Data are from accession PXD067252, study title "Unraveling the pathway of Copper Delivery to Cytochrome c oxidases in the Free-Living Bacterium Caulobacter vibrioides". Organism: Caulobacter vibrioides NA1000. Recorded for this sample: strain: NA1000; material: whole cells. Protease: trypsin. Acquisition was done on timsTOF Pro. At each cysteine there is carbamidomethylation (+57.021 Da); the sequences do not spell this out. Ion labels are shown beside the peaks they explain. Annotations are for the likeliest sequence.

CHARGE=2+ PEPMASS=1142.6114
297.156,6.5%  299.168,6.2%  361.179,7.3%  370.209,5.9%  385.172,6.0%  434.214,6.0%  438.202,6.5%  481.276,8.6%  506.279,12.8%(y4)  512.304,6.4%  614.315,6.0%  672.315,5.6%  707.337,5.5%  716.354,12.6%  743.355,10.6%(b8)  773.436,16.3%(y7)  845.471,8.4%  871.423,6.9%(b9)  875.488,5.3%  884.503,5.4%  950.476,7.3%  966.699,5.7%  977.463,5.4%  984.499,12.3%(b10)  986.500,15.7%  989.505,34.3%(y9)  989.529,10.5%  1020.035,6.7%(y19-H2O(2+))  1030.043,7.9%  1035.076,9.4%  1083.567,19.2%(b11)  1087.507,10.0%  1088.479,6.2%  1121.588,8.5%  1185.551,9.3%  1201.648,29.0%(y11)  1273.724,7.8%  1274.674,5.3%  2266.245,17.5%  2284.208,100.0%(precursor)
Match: GVAIEGDTQIVLVDTPGIFSPR (90%)
PTMs: none; Mass error: -1.2 ppm; Share of listed intensity explained: 51%; Bond coverage: 7 of 21; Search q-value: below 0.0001; Organism: Caulobacter vibrioides; Residues whose order the peaks leave open: G1-T8, L12-V13, D14-T15, P16-I18, F19-R22